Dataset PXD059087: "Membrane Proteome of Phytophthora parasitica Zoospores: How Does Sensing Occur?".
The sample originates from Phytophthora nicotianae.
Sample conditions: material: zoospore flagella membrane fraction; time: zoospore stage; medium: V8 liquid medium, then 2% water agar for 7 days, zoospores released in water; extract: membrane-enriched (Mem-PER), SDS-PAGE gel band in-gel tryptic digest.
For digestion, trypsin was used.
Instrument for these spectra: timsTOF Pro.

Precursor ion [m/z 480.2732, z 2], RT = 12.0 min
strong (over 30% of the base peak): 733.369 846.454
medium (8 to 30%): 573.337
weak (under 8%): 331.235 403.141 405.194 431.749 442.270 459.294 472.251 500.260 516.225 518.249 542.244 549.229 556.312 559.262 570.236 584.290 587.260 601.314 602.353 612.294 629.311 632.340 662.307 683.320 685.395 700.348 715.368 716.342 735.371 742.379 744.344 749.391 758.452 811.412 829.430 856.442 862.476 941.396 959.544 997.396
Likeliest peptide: ILC[+57.0215]NQLAK, 0.98
Modifications: carbamidomethylation on C3 | Formula: C41H74N12O12S | Error: +5.1 ppm | Intensity explained: 80% | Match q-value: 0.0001 | Precursor neutral mass: 958.532 Da | Residues whose order the peaks leave open: L6-K8
Annotation: 331.235 is y_3; 403.141 is int(C[+57.0215]NQ); 442.270 is y_4-NH3; 459.294 is y_4; 516.225 is int(LC[+57.0215]NQ); 556.312 is y_5-NH3; 573.337 is y_5; 601.314 is a_5; 629.311 is b_5; 716.342 is y_6-NH3; 733.369 is y_6; 829.430 is y_7-NH3; 846.454 is y_7; 959.544 is prec